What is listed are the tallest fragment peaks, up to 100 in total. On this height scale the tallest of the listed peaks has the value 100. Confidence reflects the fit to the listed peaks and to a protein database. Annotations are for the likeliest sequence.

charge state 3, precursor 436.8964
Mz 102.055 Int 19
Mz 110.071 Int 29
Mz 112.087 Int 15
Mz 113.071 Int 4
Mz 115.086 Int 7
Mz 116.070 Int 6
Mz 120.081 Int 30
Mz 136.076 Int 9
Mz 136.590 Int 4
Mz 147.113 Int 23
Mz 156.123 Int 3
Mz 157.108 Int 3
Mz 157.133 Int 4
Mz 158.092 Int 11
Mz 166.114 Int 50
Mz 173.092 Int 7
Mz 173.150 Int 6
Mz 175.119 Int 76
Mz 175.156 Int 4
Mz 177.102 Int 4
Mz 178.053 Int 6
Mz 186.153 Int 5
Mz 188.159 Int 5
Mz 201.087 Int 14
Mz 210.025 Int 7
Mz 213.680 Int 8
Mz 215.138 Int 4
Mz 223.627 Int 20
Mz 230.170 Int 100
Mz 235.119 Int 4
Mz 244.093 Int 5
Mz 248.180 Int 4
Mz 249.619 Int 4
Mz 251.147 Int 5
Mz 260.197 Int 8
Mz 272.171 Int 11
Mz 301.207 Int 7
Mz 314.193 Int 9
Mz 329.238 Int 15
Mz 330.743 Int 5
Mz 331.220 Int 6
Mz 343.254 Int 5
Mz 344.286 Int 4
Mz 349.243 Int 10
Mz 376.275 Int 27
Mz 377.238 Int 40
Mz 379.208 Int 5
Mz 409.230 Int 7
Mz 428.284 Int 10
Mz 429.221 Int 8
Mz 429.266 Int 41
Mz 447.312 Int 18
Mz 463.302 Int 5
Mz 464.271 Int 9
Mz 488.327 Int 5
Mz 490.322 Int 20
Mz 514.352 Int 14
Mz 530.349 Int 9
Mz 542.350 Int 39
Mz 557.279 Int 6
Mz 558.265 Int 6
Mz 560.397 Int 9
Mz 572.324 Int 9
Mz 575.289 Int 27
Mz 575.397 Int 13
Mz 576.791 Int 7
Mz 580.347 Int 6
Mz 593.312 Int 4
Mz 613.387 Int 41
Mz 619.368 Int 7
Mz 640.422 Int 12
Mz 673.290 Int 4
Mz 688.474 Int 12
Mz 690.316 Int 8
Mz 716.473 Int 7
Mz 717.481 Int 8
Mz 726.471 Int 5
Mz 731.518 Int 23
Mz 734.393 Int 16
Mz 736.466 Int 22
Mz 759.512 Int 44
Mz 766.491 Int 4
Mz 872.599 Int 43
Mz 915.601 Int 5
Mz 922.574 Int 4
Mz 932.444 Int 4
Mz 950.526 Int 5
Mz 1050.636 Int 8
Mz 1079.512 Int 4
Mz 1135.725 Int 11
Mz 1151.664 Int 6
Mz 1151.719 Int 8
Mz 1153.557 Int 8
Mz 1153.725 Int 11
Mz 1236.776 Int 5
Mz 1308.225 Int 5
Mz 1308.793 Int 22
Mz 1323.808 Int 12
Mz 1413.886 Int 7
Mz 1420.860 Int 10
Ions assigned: 102.055: imm. E | 112.087: imm. R-NH3 | 120.081: imm. F | 157.108: y1-H2O | 158.092: y1-NH3 | 166.114: y2 2+ | 175.119: y1 | 223.627: y3 2+ | 230.170: cleaved tag | 314.193: y2-NH3 | 331.220: y2 | 349.243: a1 | 377.238: b1 | 429.221: y3-NH3 | 490.322: b2 | 557.279: y4-H2O | 558.265: y4-NH3 | 575.289: y4 | 619.368: b3 | 673.290: y5-NH3 | 690.316: y5 | 734.393: b4 | 932.444: y7
Best hit: [TMT6plex]-FLEN[Deamidated]EDRR
Assignment confidence: 99%
Modifications: a TMT 6/10/11-plex tag on the N-terminus and deamidation on N4; Molecular formula: C53[13C]4H90N15[15N]O19; Calculated mass: 1307.6673 Da; Mass error: +0.1 ppm; Intensity explained: 38%; Source protein: Alpha-1-antitrypsin (SERPINA1, P01009)

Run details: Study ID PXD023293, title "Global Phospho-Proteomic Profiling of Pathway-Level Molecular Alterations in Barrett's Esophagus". The material is from Homo sapiens. Recorded for this sample: material: esophageal biopsy; multiplexed: Barrett's esophagus, paired adjacent normal and non-Barrett's control biopsies. Proteins were cut into peptides with trypsin. Instrument of acquisition: Q Exactive HF-X. Fragment peaks have been charge-reduced to 1+ wherever their charge could be determined.